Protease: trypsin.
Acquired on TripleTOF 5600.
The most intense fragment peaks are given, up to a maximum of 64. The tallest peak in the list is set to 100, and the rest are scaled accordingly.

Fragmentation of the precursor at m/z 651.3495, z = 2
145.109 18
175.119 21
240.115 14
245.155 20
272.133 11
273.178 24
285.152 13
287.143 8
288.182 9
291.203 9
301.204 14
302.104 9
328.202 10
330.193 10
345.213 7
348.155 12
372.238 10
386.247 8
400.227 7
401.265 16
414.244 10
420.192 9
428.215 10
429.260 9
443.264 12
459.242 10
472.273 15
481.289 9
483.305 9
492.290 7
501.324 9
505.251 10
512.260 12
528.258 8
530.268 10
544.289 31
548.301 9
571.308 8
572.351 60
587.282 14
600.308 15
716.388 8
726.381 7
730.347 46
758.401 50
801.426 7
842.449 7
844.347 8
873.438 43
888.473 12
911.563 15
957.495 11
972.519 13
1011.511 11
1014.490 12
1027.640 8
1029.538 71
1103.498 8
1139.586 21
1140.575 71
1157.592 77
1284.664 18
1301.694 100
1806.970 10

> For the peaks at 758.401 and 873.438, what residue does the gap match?
The step is 115.037; aspartate (D) has residue mass 115.027 and matches it.

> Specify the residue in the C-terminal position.
Arginine, symbol R.

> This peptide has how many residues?
The peptide has 11 residues.

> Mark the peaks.
whole tag	145.109
y1	175.119
y3-NH3	328.202
b2	330.193
a3	401.265
y8-H2O++	428.215
b3	429.260
b4	544.289
y5	572.351
b6	730.347
y7	758.401
y8	873.438
b8	957.495
y9	972.519
y10-H2O	1011.511
b9	1014.490
y10	1029.538
precursor	1301.694

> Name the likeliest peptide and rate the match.
  [+144.1021]-QGVDADINGLR (99%)

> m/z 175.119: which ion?
The ion y1 accounts for m/z 175.119: the last residue (R), charge 1+.

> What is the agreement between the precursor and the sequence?
The theoretical m/z is 651.3501, which gives an error of -1.0 ppm.